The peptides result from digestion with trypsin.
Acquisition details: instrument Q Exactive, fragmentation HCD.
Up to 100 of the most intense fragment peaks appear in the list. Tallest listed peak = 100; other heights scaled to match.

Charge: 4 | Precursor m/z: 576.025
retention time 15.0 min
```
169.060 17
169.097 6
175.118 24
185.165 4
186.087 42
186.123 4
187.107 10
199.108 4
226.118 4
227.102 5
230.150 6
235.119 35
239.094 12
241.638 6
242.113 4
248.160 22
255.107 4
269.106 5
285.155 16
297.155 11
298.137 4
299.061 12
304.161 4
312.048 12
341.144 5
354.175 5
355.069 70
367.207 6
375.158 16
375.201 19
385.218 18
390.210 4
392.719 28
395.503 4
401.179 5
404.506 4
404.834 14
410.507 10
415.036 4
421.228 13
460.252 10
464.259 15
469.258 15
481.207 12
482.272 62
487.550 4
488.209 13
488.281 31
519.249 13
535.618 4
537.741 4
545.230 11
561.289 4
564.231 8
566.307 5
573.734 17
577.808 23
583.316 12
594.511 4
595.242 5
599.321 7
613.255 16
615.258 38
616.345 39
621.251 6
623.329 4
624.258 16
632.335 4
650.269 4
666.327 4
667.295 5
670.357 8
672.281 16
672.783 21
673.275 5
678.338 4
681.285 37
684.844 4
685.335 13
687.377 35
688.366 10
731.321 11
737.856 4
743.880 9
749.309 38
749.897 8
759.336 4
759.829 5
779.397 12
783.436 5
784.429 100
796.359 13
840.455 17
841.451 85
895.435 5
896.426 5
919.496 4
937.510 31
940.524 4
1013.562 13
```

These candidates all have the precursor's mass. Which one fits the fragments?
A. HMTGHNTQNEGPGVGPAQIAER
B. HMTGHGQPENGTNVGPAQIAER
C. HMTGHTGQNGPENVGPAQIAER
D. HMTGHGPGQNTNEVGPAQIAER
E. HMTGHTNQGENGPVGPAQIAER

B, which is HMTGHGQPENGTNVGPAQIAER. For the b and y ions, the match counts are 18 for A, 24 for B, 19 for C, 18 for D and 17 for E.

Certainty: 0.99
Interpreted peaks:
175.118	y1
304.161	y2
375.201	y3
488.281	y4
616.345	y5
687.377	y6
784.429	y7
392.719	y7^2+
841.451	y8
421.228	y8^2+
940.524	y9
678.338	y20^3+
269.106	b2
564.231	b5
621.251	b6
749.309	b7
375.158	b7^2+
488.209	b9^2+
545.230	b10^2+
573.734	b11^2+
624.258	b12^2+
681.285	b13^2+
487.550	b14^3+
759.336	b15^2+
599.321	y5-17
670.357	y6-17
615.258	b12-18^2+
672.281	b13-18^2+
672.783	b13-17^2+
169.097	int(PA)
186.087	int(GQ)
199.108	int(PE-28)
226.118	int(QP)
227.102	int(PE)
297.155	int(PAQ)
341.144	int(PEN)
354.175	int(GPAQ)
613.255	int(PENGTN)